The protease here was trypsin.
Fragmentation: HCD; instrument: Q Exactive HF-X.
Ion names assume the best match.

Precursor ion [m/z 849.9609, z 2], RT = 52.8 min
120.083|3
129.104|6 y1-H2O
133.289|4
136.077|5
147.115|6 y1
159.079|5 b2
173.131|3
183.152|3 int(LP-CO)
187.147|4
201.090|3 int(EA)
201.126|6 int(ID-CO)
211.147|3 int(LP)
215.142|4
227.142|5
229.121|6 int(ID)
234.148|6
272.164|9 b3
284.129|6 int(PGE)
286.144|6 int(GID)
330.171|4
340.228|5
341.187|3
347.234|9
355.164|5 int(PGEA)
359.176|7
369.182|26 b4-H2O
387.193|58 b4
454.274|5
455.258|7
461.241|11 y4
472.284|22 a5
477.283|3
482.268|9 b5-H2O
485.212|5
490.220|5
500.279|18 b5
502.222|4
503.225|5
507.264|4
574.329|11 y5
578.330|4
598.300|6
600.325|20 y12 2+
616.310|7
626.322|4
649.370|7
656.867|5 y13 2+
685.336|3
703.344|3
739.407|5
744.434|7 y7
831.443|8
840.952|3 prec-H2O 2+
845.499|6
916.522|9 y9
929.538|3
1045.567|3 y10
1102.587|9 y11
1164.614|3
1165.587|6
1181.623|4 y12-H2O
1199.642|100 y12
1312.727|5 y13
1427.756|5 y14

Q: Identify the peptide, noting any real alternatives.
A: TGIDLPGEATGIIGQEK (prob. 0.99)

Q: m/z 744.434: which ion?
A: m/z 744.434 is assigned as y7, that is, the last 7 residues (GIIGQEK), charge 1+.

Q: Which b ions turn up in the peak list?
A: b2, b3, b4 and b5.

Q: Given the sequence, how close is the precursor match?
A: Theoretical m/z 849.9491; mass error +13.9 ppm.